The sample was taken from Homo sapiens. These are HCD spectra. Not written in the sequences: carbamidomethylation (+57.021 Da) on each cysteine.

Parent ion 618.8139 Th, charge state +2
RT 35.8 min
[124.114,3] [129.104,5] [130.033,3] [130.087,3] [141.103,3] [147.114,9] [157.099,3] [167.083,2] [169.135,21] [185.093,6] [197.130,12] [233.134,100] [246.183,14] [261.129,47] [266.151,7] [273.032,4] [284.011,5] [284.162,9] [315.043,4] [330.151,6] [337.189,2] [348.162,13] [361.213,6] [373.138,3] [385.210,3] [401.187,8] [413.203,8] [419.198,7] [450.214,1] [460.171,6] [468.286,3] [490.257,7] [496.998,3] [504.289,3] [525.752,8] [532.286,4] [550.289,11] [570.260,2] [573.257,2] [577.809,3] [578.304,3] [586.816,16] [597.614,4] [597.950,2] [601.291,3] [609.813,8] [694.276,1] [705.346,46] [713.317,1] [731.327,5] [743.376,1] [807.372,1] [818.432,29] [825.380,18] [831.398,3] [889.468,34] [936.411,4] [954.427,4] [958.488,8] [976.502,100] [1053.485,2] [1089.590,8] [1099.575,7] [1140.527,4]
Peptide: M[Oxidation]LSALSQEDVK
Reliability: 0.99
Error: +5.2 ppm | Bonds covered: 9 of 10 | Taxon: Homo sapiens | Measured neutral mass: 1235.613 Da | Order taken from the database: S6-Q7
Explained peaks:
129.10: y1-H2O
130.09: y1-NH3
147.11: y1
197.13: b2-CH4SO
233.13: a2
246.18: y2
261.13: b2
284.16: b3-CH4SO
330.15: b3-H2O
348.16: b3
361.21: y3
373.14: internal QED
401.19: b4-H2O
419.20: b4
460.17: internal SQED
468.29: b5-CH4SO
490.26: y4
504.29: a5
532.29: b5
586.82: precursor-CH4SO^2
601.29: y5-NH3
609.81: precursor-H2O^2
705.35: y6
818.43: y7
889.47: y8
958.49: y9-H2O
976.50: y9
1089.59: y10